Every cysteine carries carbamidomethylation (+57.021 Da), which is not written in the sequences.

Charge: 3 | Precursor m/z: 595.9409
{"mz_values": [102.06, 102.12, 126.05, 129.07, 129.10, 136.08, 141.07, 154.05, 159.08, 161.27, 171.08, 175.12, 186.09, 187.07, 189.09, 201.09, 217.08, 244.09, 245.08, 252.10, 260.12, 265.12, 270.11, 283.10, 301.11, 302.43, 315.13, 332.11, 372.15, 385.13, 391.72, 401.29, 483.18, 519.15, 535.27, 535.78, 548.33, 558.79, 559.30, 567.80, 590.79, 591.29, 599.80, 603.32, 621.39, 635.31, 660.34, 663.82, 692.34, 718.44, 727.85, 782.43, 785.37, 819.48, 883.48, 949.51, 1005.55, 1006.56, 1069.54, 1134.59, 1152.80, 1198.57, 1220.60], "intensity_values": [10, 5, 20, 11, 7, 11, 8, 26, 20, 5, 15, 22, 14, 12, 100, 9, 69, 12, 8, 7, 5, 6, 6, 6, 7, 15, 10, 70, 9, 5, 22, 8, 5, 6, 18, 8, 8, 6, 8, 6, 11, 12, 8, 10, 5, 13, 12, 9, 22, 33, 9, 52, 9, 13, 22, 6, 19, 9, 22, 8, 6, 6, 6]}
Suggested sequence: SEDAGGAEGETPHM(+15.99)LLR, firm, 98%
Modifications: oxidation on M14
Precursor error: +0.5 ppm
Matched intensity: 78%
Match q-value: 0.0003
Neutral mass: 1784.801 Da
Order not fixed by the main ion series: S1-E2, G9-E10, P12-H13
Ion assignments:
102.06,immonium E
129.07,AG internal
159.08,DA-CO internal
175.12,y(1)
186.09,AGG internal
187.07,DA internal
189.09,a(2)
201.09,AE internal
217.08,b(2)
244.09,DAG internal
245.08,ED internal
301.11,DAGG internal
315.13,GGAE internal
332.11,b(3)
385.13,b(4)-H2O
391.72,y(6)^2
401.29,y(3)
535.27,y(9)^2
548.33,y(4)
567.80,y(10)-CH4SO^2
590.79,y(10)-H2O^2
591.29,y(10)-NH3^2
599.80,y(10)^2
603.32,y(11)-CH4SO^2
621.39,y(5)-CH4SO
635.31,y(11)^2
660.34,y(13)-CH4SO^2
663.82,y(12)^2
692.34,y(13)^2
718.44,y(6)-CH4SO
727.85,y(14)^2
782.43,y(6)
785.37,y(15)^2
819.48,y(7)-CH4SO
883.48,y(7)
1005.55,y(9)-CH4SO
1069.54,y(9)
1134.59,y(10)-CH4SO
1198.57,y(10)

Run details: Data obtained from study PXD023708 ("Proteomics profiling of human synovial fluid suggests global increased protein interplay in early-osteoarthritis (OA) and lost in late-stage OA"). The sample analysed here came from Homo sapiens. Digestion of the proteins employed trypsin. The instrument in this experiment was Q Exactive HF-X; ions were fragmented by HCD.